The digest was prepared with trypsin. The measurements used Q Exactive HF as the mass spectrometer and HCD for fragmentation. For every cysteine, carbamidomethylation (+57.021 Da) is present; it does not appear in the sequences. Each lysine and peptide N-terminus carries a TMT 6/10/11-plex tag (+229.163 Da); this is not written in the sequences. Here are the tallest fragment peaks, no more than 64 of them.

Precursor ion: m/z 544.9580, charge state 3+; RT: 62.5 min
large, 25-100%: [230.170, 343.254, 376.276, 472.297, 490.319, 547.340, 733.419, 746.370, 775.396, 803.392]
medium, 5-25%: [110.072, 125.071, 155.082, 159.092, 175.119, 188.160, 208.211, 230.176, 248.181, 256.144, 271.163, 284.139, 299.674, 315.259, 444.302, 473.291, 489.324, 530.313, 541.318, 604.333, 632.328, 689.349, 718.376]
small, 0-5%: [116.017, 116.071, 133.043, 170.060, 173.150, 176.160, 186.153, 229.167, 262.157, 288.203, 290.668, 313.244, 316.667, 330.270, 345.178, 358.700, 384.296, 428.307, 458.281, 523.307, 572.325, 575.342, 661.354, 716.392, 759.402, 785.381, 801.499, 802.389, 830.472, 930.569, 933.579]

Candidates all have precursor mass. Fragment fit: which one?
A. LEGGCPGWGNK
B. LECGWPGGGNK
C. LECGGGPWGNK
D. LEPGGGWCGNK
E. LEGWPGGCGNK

C, which is LECGGGPWGNK.

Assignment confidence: 99%
Matched peaks: immonium C(cam) at 133.04 | internal GP at 155.08 | immonium W at 159.09 | tag ion at 230.17 | internal PW-CO at 256.14 | internal PW at 284.14 | a1 at 315.26 | b1 at 343.25 | y4-NH3++ at 358.70 | y1 at 376.28 | a2 at 444.30 | b2 at 472.30 | y2-NH3 at 473.29 | y2 at 490.32 | y3-NH3 at 530.31 | y3 at 547.34 | a3 at 604.33 | b3 at 632.33 | a4 at 661.35 | b4 at 689.35 | y4-NH3 at 716.39 | a5 at 718.38 | y4 at 733.42 | b5 at 746.37 | a6 at 775.40 | b6-H2O at 785.38 | b6 at 803.39 | y5 at 830.47